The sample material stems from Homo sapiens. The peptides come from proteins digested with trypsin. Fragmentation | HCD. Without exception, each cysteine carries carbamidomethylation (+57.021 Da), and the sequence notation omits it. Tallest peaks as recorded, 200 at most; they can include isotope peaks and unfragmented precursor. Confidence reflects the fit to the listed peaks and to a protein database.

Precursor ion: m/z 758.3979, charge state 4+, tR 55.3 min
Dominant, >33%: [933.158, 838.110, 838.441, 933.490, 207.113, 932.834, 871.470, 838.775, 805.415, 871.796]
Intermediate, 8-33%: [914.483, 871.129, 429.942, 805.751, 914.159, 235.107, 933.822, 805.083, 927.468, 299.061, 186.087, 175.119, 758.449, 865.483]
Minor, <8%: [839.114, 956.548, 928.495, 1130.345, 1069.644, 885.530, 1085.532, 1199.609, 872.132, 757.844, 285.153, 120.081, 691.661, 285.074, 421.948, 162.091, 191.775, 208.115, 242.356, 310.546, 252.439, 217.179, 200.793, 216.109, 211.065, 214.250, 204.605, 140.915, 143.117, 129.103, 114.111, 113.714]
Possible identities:
1. SFGQVVSFSTLIMWRRGHGPQSFIHR, low, 60%
Measured neutral mass: 3029.562 Da
Marked peaks: 175.12 y1; 805.08 y20^3+; 838.11 y21^3+; 871.13 y22^3+; 932.83 y24^3+; 235.11 b2; 207.11 a2; 186.09 int(GQ); 120.08 Imm-F; 208.12 a2 isotope; 805.42 y20^3+ isotope; 805.75 y20^3+ 2nd isotope; 838.44 y21^3+ isotope; 838.78 y21^3+ 2nd isotope; 839.11 y21^3+ 3rd isotope; 871.47 y22^3+ isotope